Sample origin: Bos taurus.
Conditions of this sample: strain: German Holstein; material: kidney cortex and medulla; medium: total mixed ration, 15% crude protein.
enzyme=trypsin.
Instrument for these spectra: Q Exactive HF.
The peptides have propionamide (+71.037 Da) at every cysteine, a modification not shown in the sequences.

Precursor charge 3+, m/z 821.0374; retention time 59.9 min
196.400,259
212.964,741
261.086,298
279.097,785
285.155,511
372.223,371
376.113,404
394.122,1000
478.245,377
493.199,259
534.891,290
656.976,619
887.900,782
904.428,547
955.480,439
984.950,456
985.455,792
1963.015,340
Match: [Formyl]-SYDVPPPPM[Oxidation]EPDHPFYSNISK
Match probability: 35%
Other possibilities: something else - 65%
Precursor neutral mass: 2460.090 Da
Annotated peaks:
* 261.086 = b2-H2O
* 279.097 = b2
* 376.113 = b3-H2O
* 394.122 = b3
* 478.245 = y8++
* 493.199 = b4
* 887.900 = y15++
* 955.480 = y8
* 984.950 = y17++
* 985.455 = y17++ isotope